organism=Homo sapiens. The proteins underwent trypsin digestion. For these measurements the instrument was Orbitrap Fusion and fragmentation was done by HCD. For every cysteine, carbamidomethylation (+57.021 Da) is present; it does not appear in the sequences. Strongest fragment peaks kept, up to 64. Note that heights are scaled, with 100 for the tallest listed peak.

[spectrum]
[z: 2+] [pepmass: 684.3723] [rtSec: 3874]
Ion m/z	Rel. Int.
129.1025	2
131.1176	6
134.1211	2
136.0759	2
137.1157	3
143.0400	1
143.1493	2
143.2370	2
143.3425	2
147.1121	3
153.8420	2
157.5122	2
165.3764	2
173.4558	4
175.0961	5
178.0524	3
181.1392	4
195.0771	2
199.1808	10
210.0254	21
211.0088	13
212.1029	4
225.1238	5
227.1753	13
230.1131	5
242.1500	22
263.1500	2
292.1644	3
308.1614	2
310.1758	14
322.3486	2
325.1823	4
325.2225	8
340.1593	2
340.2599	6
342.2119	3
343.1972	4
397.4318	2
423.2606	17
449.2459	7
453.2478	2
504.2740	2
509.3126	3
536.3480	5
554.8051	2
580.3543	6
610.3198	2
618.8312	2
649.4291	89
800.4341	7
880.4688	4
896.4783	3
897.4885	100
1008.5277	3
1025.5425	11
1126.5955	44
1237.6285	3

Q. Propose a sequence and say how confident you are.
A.
* IQTQPGYANTLR[+6.0201] - almost certain

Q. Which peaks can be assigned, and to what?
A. imm. Y (136.0759), y1 (181.1392), internal QT-H2O (212.1029), b2-NH3 (225.1238), internal QT (230.1131), b2 (242.1500), b3 (343.1972), y8^2 (449.2459), b4-H2O (453.2478), y9-H2O^2 (504.2740), y4 (509.3126), y5 (580.3543), y7 (800.4341), y8-NH3 (880.4688), y8 (897.4885), y9-NH3 (1008.5277), y9 (1025.5425), y10 (1126.5955), y11-NH3 (1237.6285)

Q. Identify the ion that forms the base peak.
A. The identity of the m/z 897.4885 peak is y8: the last 8 residues (PGYANTLR), charge 1+.

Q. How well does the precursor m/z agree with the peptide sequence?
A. m/z (calc) = 684.3723; error = 0.0 ppm.

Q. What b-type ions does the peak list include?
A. b2 and b3.